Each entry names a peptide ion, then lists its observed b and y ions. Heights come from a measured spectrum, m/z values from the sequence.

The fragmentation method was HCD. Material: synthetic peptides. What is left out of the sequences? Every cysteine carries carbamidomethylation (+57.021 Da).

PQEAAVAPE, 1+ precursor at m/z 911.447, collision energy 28
226.119,80 b2+ / 245.113,30 y2+ / 316.150,20 y3+ / 355.161,190 b3+ /
426.198,180 b4+ / 497.235,310 b5+ / 596.304,549 b6+ / 667.341,999 b7+ /
764.394,20 b8+

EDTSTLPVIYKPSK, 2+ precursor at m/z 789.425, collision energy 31
147.113,20 y1+ / 234.145,20 y2+ / 245.077,90 b2+ / 331.198,240 y3+ /
346.124,80 b3+ / 433.157,10 b4+ / 459.293,130 y4+ / 466.284,70 y8++ /
522.826,10 y9++ / 534.204,50 b5+ / 616.866,10 y11++ / 622.356,120 y5+ /
647.288,50 b6+ / 667.390,30 y12++ / 735.440,90 y6+ / 834.508,40 y7+ /
931.561,999 y8+ / 1044.645,130 y9+ / 1145.693,80 y10+ / 1232.725,60 y11+ /
1333.773,20 y12+

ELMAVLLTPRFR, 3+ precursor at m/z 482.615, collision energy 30
175.119,70 y1+ / 243.134,90 b2+ / 338.698,60 y5++ / 395.240,130 y6++ /
451.782,629 y7++ / 501.316,619 y8++ / 536.835,999 y9++ / 575.341,50 y4+ /
602.355,789 y10++ / 658.897,40 y11++ / 676.389,50 y5+ / 789.473,50 y6+ /
902.557,40 y7+

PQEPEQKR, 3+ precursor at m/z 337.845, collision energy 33
175.119,999 y1+ / 226.119,839 b2+ / 303.214,410 y2+ / 329.188,360 y5++ /
355.161,869 b3+ / 431.272,589 y3+ / 452.214,100 b4+ / 560.315,549 y4+ /
581.257,30 b5+ / 657.368,959 y5+ / 786.410,40 y6+

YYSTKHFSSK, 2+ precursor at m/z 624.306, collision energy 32
147.113,320 y1+ / 234.145,264 y2+ / 321.177,226 y3+ / 327.134,320 b2+ /
414.166,75 b3+ / 461.243,358 y8++ / 468.245,245 y4+ / 542.775,547 y9++ /
605.304,509 y5+ / 733.399,170 y6+ / 834.447,207 y7+ / 921.479,999 y8+ /
927.436,57 b7+ / 1084.542,151 y9+ / 1101.500,57 b9+

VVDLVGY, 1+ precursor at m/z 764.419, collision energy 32
182.081,30 y1+ / 199.144,160 b2+ / 239.103,40 y2+ / 314.171,999 b3+ /
338.171,50 y3+ / 427.255,509 b4+ / 526.324,30 b5+